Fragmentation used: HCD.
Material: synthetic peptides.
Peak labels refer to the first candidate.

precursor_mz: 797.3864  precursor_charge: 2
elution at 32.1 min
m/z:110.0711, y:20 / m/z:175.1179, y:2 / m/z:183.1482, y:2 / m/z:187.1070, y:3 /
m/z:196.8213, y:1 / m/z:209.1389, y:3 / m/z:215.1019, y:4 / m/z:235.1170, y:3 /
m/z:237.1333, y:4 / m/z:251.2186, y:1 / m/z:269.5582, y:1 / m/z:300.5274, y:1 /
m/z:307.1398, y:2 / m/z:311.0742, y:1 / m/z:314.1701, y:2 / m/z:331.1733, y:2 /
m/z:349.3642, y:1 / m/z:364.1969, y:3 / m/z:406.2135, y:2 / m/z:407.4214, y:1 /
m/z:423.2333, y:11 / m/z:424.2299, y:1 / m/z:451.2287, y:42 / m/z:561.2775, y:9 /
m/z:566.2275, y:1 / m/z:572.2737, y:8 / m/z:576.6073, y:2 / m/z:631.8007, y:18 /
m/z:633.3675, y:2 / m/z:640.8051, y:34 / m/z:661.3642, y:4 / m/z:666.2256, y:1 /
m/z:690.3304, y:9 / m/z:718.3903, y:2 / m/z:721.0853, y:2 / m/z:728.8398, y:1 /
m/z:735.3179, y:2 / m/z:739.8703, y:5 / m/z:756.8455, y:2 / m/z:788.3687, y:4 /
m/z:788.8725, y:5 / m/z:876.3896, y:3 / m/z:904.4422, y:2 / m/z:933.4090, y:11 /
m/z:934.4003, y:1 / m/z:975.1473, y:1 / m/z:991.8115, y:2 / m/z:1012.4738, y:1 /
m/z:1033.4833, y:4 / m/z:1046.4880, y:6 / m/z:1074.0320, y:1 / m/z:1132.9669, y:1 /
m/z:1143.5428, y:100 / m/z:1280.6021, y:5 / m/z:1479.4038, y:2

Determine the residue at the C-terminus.
R = arginine.

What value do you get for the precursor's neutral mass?
The expression (m/z − 1.00728) × 2 evaluates to 1592.758 Da.

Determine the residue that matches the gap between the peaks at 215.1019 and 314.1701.
That is a gap of 99.0682, so it matches valine (V) (residue mass 99.0684).

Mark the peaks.
110.0711 -> immonium H, 175.1179 -> y1, 187.1070 -> a2, 209.1389 -> VH-CO internal, 215.1019 -> b2, 235.1170 -> HP internal, 237.1333 -> VH internal, 314.1701 -> b3, 423.2333 -> a4, 451.2287 -> b4, 561.2775 -> y5, 572.2737 -> y11^2, 631.8007 -> y12-H2O^2, 633.3675 -> a6, 640.8051 -> y12^2, 661.3642 -> b6, 690.3304 -> y6, 718.3903 -> b7, 739.8703 -> y14^2, 788.3687 -> p-H2O^2, 788.8725 -> p-NH3^2, 876.3896 -> y8, 904.4422 -> b9, 933.4090 -> y9, 1033.4833 -> b10, 1046.4880 -> y10, 1143.5428 -> y11, 1280.6021 -> y12

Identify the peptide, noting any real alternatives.
DVVHPLGGEEPSMAR
ID confidence: 99%
Other candidates: none

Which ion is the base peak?
The annotation at m/z 1143.5428 is y11, which stands for the last 11 residues (PLGGEEPSMAR), charge 1+.

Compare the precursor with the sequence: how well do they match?
The theoretical m/z is 797.3881, which gives an error of -2.2 ppm.

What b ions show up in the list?
b2, b3, b4, b6, b7, b9 and b10.